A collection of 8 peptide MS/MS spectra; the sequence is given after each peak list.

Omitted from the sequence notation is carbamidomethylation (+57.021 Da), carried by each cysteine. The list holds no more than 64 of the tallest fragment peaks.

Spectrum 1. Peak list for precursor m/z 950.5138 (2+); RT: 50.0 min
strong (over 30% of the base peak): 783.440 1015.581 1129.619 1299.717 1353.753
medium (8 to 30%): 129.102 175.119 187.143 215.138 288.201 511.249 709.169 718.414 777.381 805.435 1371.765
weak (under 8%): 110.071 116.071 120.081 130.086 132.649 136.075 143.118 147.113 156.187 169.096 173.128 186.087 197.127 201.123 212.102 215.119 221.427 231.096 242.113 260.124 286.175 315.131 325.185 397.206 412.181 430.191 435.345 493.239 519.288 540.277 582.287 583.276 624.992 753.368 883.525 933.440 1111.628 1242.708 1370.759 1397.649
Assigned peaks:
| m/z | ion |
|---|---|
| 175.119 | y1 |
| 288.201 | y2 |
| 718.414 | y6 |
| 805.435 | y7 |
| 1015.581 | y9 |
| 1129.619 | y10 |
| 1242.708 | y11 |
| 1299.717 | y12 |
| 1370.759 | y13 |
| 215.138 | b2 |
| 286.175 | b3 |
| 1353.753 | y13-NH3 |
| 197.127 | b2-H2O |
| 397.206 | b4-H2O |
| 511.249 | b5-H2O |
| 582.287 | b6-H2O |
| 583.276 | b6-NH3 |
| 753.368 | b8-NH3 |
| 187.143 | a2 |
| 173.128 | int. IS-CO |
| 186.087 | int. NA |
| 201.123 | int. IS |
| 212.102 | int. NP |
| 231.096 | int. TE |
| 315.131 | int. AEN |
| 325.185 | int. LNP |
| 1371.765 | y13 iso1 |
Rank 1: TLAENAGLNPISTVTELR as its M+1 isotope
Est. probability: 0.90
Modified residues: none | Observed mass: 1899.013 Da (M+1 peak) | Order taken from the database: T1-L2, E4-N5, P10-I11, T13-E16

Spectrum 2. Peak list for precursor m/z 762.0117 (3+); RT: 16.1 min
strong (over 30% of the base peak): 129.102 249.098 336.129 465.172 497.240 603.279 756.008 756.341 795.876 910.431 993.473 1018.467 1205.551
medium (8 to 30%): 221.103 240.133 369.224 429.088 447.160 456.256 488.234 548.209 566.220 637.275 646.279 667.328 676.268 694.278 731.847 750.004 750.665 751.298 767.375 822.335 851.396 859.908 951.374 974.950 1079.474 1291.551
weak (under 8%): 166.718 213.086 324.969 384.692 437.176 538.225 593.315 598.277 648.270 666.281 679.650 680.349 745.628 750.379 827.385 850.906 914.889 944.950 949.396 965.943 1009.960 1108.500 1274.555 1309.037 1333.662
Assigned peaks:
| m/z | ion |
|---|---|
| 369.224 | y3 |
| 456.256 | y4 |
| 593.315 | y5 |
| 680.349 | y6 |
| 767.375 | y7 |
| 993.473 | y9 |
| 497.240 | y9^2 |
| 1108.500 | y10 |
| 1205.551 | y11 |
| 603.279 | y11^2 |
| 667.328 | y12^2 |
| 731.847 | y13^2 |
| 795.876 | y15^2 |
| 859.908 | y16^2 |
| 910.431 | y17^2 |
| 974.950 | y18^2 |
| 1018.467 | y19^2 |
| 249.098 | b2 |
| 336.129 | b3 |
| 465.172 | b4 |
| 566.220 | b5 |
| 694.278 | b6 |
| 751.298 | b7 |
| 822.335 | b8 |
| 951.374 | b9 |
| 1079.474 | b10 |
| 1291.551 | b12 |
| 646.279 | b12^2 |
| 914.889 | b17^2 |
| 488.234 | y9-H2O^2 |
| 850.906 | y16-H2O^2 |
| 851.396 | y16-NH3^2 |
| 965.943 | y18-H2O^2 |
| 1009.960 | y19-NH3^2 |
| 447.160 | b4-H2O |
| 548.209 | b5-H2O |
| 676.268 | b6-H2O |
| 637.275 | b12-H2O^2 |
| 949.396 | b18-H2O^2 |
| 221.103 | a2 |
| 437.176 | a4 |
| 538.225 | a5 |
| 666.281 | a6 |
| 756.008 | precursor-H2O^3 |
| 756.341 | precursor-NH3^3 |
| 213.086 | int. PD |
Rank 1: [Gln->pyro-Glu]-QHSETQGAEKPDPESSHSPPR
Est. probability: 0.99
Modified residues: cyclisation to pyroglutamate on the N-terminus | Precursor error: -0.9 ppm | Observed mass: 2283.013 Da | Order taken from the database: Q1-H2, P13-E14, P19-R21

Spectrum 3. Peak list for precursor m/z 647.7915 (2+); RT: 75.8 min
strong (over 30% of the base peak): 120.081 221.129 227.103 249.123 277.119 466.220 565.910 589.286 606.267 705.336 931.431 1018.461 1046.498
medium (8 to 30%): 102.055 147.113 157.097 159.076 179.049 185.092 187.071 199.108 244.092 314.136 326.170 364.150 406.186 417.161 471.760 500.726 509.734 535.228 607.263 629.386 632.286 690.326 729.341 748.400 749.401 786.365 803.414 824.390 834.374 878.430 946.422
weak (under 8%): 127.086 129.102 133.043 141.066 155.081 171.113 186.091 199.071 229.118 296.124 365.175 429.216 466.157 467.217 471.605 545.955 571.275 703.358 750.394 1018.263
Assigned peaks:
| m/z | ion |
|---|---|
| 179.049 | y1 |
| 406.186 | y3 |
| 535.228 | y4 |
| 606.267 | y5 |
| 705.336 | y6 |
| 834.374 | y7 |
| 931.431 | y8 |
| 466.220 | y8^2 |
| 1018.461 | y9 |
| 509.734 | y9^2 |
| 277.119 | b2 |
| 364.150 | b3 |
| 500.726 | y9-H2O^2 |
| 249.123 | a2 |
| 157.097 | int. SP-CO |
| 171.113 | int. VA |
| 185.092 | int. SP |
| 199.108 | int. PE-CO |
| 227.103 | int. PE |
| 229.118 | int. EV |
| 296.124 | int. ESP-H2O |
| 314.136 | int. ESP |
| 326.170 | int. PEV |
| 102.055 | imm. E |
| 120.081 | imm. F |
| 133.043 | imm. C(cam) |
Rank 1: FESPEVAERAC
Est. probability: 0.99
Modified residues: only the fixed ones | Precursor error: +1.9 ppm | Observed mass: 1293.568 Da | Order taken from the database: F1-E2, R9-A10

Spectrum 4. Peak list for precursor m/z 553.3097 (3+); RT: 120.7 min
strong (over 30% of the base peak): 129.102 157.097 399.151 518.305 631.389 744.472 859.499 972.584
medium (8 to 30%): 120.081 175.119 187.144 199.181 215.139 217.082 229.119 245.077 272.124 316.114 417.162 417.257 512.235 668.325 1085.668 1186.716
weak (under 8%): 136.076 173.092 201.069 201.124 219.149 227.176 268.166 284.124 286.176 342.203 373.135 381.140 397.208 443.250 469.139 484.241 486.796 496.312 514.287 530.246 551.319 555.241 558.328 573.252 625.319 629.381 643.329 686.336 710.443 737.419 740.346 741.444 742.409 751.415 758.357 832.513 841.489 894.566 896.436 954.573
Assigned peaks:
| m/z | ion |
|---|---|
| 417.257 | y3 |
| 518.305 | y4 |
| 631.389 | y5 |
| 744.472 | y6 |
| 859.499 | y7 |
| 972.584 | y8 |
| 486.796 | y8^2 |
| 1085.668 | y9 |
| 1186.716 | y10 |
| 629.381 | y11^2 |
| 751.415 | y13^2 |
| 157.097 | b2 |
| 272.124 | b3 |
| 573.252 | b6 |
| 686.336 | b7 |
| 841.489 | y7-H2O |
| 954.573 | y8-H2O |
| 742.409 | y13-H2O^2 |
| 555.241 | b6-H2O |
| 668.325 | b7-H2O |
| 896.436 | b9-H2O |
| 129.102 | a2 |
| 173.092 | int. AT |
| 187.144 | int. TI-CO |
| 199.181 | int. II-CO |
| 201.124 | int. ID-CO |
| 215.139 | int. TI |
| 217.082 | int. DE-CO |
| 227.176 | int. II |
| 229.119 | int. ID |
| 245.077 | int. DE |
| 268.166 | int. ATI-H2O |
| 286.176 | int. ATI |
| 316.114 | int. DEA |
| 342.203 | int. IID |
| 417.162 | int. DEAT |
| 443.250 | int. TIID |
Rank 1: GVDEATIIDILTKRN
Est. probability: 0.99
Modified residues: none | Precursor error: +1.6 ppm | Observed mass: 1656.907 Da | Order taken from the database: G1-V2, K13-N15

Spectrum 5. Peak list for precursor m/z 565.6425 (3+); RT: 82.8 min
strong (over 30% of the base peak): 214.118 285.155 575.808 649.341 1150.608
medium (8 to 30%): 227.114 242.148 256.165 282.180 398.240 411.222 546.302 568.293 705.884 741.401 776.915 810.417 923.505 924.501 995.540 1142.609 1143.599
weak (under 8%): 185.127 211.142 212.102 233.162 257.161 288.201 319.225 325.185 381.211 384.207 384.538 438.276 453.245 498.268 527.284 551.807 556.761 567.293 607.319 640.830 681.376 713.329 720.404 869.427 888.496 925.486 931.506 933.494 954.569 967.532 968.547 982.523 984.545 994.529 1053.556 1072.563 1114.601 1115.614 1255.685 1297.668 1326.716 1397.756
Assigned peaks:
| m/z | ion |
|---|---|
| 227.114 | y2 |
| 713.329 | y7 |
| 869.427 | y8 |
| 982.523 | y9 |
| 1053.556 | y10 |
| 527.284 | y10^2 |
| 1150.608 | y11 |
| 575.808 | y11^2 |
| 1297.668 | y12 |
| 649.341 | y12^2 |
| 705.884 | y13^2 |
| 741.401 | y14^2 |
| 776.915 | y15^2 |
| 214.118 | b2 |
| 285.155 | b3 |
| 398.240 | b4 |
| 567.293 | y11-NH3^2 |
| 640.830 | y12-NH3^2 |
| 257.161 | a3 |
| 185.127 | int. AL |
| 212.102 | int. PGG |
| 256.165 | int. AAL |
| 282.180 | int. PAL |
Rank 1: [Carbamyl]-VAALFPALRPGGFQAH
Est. probability: 0.99
Modified residues: carbamylation on the N-terminus | Precursor error: +0.2 ppm | Observed mass: 1693.906 Da | Order taken from the database: P10-Q14, A15-H16

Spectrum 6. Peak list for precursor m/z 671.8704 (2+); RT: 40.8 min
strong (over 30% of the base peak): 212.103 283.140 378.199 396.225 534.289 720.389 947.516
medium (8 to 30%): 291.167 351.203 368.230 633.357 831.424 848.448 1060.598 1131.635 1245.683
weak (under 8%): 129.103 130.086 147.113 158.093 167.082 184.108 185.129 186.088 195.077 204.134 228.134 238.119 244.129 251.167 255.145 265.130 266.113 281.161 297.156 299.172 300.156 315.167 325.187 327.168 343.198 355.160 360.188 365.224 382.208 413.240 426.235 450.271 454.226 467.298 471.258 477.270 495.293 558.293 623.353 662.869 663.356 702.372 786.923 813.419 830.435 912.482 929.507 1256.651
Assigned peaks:
| m/z | ion |
|---|---|
| 147.113 | y1 |
| 204.134 | y2 |
| 291.167 | y3 |
| 378.199 | y4 |
| 477.270 | y5 |
| 534.289 | y6 |
| 633.357 | y7 |
| 720.389 | y8 |
| 848.448 | y9 |
| 947.516 | y10 |
| 1060.598 | y11 |
| 1131.635 | y12 |
| 1245.683 | y13 |
| 212.103 | b2 |
| 283.140 | b3 |
| 396.225 | b4 |
| 495.293 | b5 |
| 623.353 | b6 |
| 129.103 | y1-H2O |
| 130.086 | y1-NH3 |
| 360.188 | y4-H2O |
| 702.372 | y8-H2O |
| 830.435 | y9-H2O |
| 831.424 | y9-NH3 |
| 929.507 | y10-H2O |
| 195.077 | b2-NH3 |
| 265.130 | b3-H2O |
| 266.113 | b3-NH3 |
| 184.108 | a2 |
| 255.145 | a3 |
| 368.230 | a4 |
| 467.298 | a5 |
| 662.869 | precursor-H2O^2 |
| 663.356 | precursor-NH3^2 |
| 158.093 | int. NA-CO |
| 185.129 | int. AI |
| 186.088 | int. NA |
| 228.134 | int. VQ |
| 244.129 | int. SVG |
| 297.156 | int. VQS-H2O |
| 299.172 | int. NAI |
| 315.167 | int. VQS |
| 343.198 | int. SVGV |
Rank 1: PNAIVQSVGVSSGK
Est. probability: 0.99
Modified residues: none | Precursor error: +0.8 ppm | Observed mass: 1341.726 Da | Order taken from the database: none

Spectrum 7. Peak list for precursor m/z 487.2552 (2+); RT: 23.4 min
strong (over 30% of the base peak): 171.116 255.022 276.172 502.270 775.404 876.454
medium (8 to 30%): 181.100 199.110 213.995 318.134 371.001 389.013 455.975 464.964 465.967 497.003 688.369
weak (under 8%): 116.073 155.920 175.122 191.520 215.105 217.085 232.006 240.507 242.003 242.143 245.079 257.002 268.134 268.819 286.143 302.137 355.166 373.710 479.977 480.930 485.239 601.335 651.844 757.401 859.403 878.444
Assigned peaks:
| m/z | ion |
|---|---|
| 175.122 | y1 |
| 276.172 | y2 |
| 502.270 | y4 |
| 601.335 | y5 |
| 688.369 | y6 |
| 775.404 | y7 |
| 876.454 | y8 |
| 199.110 | b2 |
| 286.143 | b3 |
| 485.239 | y4-NH3 |
| 757.401 | y7-H2O |
| 181.100 | b2-H2O |
| 268.134 | b3-H2O |
| 355.166 | b4-H2O |
| 171.116 | a2 |
Rank 1: PTSSVPETR
Est. probability: 0.99
Modified residues: none | Precursor error: +8.4 ppm | Observed mass: 972.496 Da | Order taken from the database: P6-E7

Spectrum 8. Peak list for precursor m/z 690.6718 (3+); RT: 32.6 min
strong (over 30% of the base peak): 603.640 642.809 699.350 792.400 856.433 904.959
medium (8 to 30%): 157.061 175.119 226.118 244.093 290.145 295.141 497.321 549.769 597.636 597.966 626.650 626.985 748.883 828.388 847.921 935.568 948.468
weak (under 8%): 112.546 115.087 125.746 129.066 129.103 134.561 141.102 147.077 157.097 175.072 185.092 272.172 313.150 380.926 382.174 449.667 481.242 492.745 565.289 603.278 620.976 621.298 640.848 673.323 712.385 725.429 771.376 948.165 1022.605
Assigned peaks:
| m/z | ion |
|---|---|
| 175.119 | y1 |
| 290.145 | y2 |
| 603.278 | y5 |
| 828.388 | y7 |
| 492.745 | y8^2 |
| 549.769 | y9^2 |
| 642.809 | y10^2 |
| 699.350 | y11^2 |
| 748.883 | y12^2 |
| 792.400 | y13^2 |
| 856.433 | y14^2 |
| 904.959 | y15^2 |
| 603.640 | y15^3 |
| 948.468 | y16^2 |
| 175.072 | b2 |
| 673.323 | b7 |
| 847.921 | y14-NH3^2 |
| 157.061 | b2-H2O |
| 244.093 | b3-H2O |
| 147.077 | a2 |
| 157.097 | int. SP-CO |
| 185.092 | int. SP |
| 226.118 | int. PQ |
| 295.141 | int. SPQ-H2O |
| 313.150 | int. SPQ |
Rank 1: SSSPQSVLWNRPQPSEDR
Est. probability: 0.99
Modified residues: none | Precursor error: +0.5 ppm | Observed mass: 2068.994 Da | Order taken from the database: P12-Q13, P14-E16

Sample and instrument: The biological source of the sample is Homo sapiens. Precursors were fragmented using HCD.